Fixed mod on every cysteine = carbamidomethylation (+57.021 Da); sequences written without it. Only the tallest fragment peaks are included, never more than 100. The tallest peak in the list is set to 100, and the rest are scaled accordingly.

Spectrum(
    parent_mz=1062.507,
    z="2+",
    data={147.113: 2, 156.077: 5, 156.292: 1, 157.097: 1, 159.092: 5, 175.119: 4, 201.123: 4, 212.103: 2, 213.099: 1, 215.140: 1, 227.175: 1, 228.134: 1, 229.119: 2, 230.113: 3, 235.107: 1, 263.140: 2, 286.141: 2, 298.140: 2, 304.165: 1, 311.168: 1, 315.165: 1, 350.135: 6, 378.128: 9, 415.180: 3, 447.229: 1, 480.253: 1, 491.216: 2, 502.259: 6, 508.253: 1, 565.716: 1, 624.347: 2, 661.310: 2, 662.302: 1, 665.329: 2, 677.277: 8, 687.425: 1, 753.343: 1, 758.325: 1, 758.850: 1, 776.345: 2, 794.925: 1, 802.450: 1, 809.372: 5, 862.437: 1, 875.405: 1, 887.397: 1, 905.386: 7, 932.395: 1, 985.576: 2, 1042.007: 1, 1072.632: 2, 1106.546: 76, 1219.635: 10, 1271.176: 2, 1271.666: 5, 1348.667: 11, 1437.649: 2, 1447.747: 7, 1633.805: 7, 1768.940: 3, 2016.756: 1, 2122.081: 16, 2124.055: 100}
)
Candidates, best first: {"DDFLGEVEIPSLGSYPTER": "99%"}
Modifications: none | Chemical formula: C94H142N22O34 | Backbone bonds with an ion: 11 of 18 | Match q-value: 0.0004 | Precursor neutral mass: 2122.999 Da | Stretches of unproven order: D1-F3, G5-E6, P10-L12, G13-S14, P16-T17
Interpreted peaks:
| m/z | ion |
|---|---|
| 175.119 | y(1) |
| 201.123 | internal SL |
| 229.119 | internal EV |
| 286.141 | internal GEV |
| 304.165 | y(2) |
| 350.135 | a(3) |
| 378.128 | b(3) |
| 415.180 | internal GEVE |
| 491.216 | b(4) |
| 502.259 | y(4) |
| 665.329 | y(5) |
| 677.277 | b(6) |
| 758.325 | b(7)-18 |
| 776.345 | b(7) |
| 809.372 | y(7) |
| 905.386 | b(8) |
| 1106.546 | y(10) |
| 1219.635 | y(11) |
| 1348.667 | y(12) |
| 1447.747 | y(13) |
| 1633.805 | y(15) |

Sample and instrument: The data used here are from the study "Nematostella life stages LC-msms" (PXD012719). Taxonomy: Nematostella vectensis. Protein cleavage by trypsin. Measured on Q Exactive. Where isotope peaks gave a fragment's charge, it was converted to its singly charged m/z.